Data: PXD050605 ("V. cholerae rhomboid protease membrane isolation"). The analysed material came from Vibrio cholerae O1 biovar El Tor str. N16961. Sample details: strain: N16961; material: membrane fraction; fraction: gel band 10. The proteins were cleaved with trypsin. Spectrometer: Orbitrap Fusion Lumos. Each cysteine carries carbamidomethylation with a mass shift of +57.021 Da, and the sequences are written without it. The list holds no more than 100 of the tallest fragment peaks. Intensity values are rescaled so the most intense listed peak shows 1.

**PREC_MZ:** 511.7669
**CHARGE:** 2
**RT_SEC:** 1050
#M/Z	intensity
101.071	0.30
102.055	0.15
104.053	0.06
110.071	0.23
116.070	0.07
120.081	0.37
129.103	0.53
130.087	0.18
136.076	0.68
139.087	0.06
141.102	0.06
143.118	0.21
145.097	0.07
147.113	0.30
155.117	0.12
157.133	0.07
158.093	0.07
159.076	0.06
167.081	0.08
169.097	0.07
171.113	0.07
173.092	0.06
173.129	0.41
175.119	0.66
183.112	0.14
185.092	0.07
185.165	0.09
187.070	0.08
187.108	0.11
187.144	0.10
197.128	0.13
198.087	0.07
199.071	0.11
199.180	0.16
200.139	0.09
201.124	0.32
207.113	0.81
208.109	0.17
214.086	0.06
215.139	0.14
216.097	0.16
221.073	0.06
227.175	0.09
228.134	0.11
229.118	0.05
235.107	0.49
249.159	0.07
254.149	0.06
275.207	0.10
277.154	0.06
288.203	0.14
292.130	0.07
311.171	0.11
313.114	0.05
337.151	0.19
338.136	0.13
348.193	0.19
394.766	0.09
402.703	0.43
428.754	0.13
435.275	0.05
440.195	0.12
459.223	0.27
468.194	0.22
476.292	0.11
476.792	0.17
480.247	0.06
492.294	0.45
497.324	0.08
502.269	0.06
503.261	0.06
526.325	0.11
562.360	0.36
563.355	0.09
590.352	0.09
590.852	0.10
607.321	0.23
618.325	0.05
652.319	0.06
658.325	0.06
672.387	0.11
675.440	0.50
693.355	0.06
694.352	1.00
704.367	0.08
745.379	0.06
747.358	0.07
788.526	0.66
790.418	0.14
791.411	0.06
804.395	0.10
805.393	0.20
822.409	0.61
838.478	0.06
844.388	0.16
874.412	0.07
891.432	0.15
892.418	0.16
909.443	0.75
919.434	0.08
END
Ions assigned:
y6 694.352
y8 909.443
y1 175.119
y7 822.409
y4 492.294
y7-H2O²⁺ 402.703
a2 173.129
immonium F 120.081
b2 201.124
immonium Q 101.071
y5 607.321
y7-NH3 805.393
y8-NH3 892.418
y8-H2O 891.432
b2-H2O 183.112
y2 288.203
b3-H2O 311.171
y7-H2O 804.395
y1-NH3 158.093
y3 435.275
Best hit: LSQSDGFLR, very high
Modified residues: none; Chemical formula: C44H71N13O15; Measured neutral mass: 1021.519 Da; Order not shown by the fragments: none